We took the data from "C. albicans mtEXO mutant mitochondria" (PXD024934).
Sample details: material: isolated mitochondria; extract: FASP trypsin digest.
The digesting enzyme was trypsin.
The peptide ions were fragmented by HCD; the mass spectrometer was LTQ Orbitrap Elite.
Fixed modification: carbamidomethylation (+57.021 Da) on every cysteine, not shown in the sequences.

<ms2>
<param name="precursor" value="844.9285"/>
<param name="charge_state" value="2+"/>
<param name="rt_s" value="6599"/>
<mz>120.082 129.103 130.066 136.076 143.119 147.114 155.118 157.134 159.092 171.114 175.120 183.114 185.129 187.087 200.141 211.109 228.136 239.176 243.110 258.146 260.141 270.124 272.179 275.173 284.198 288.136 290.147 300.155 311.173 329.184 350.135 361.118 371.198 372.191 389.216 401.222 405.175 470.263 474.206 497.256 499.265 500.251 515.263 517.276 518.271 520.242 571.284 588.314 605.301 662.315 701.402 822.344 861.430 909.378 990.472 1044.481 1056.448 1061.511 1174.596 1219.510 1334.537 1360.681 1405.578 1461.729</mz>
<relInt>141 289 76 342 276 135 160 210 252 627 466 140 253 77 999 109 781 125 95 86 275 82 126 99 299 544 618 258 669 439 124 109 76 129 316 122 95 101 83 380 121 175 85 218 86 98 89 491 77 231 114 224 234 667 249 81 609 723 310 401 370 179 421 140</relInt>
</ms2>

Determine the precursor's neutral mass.
Mass (neutral) 1687.842 Da, computed as (m/z − 1.00728) × 2.

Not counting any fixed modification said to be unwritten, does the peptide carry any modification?
No modifications to list.

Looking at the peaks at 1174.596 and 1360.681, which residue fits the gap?
The gap equals 186.085 and corresponds to tryptophan (W), which has a residue mass of 186.079.

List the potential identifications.
1. NITWIAECIAQNQK (confident)

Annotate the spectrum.
129.103 y1-H2O, 147.114 y1, 157.134 internal IA-CO, 159.092 imm W, 185.129 internal IA, 200.141 a2, 211.109 b2-NH3, 228.136 b2, 243.110 internal QN, 258.146 y2-NH3, 260.141 internal TW-CO, 270.124 internal TW-H2O, 275.173 y2, 288.136 internal TW, 311.173 b3-H2O, 329.184 b3, 361.118 internal AEC, 372.191 y3-NH3, 389.216 y3, 401.222 internal ITW, 474.206 internal IAEC, 497.256 b4-H2O, 499.265 y4-H2O, 500.251 y4-NH3, 515.263 b4, 517.276 y4, 571.284 y5-NH3, 588.314 y5, 701.402 y6, 861.430 y7, 990.472 y8, 1044.481 y9-NH3, 1061.511 y9, 1174.596 y10, 1360.681 y11, 1461.729 y12
Another precursor seems to contribute: VAIADYFSCGSLDDR (2+), giving 171.114 b2, 175.120 y1, 284.198 b3, 290.147 y2, 405.175 y3, 470.263 b5, 662.315 y6, 822.344 y7, 909.378 y8, 1056.448 y9, 1219.510 y10, 1334.537 y11, 1405.578 y12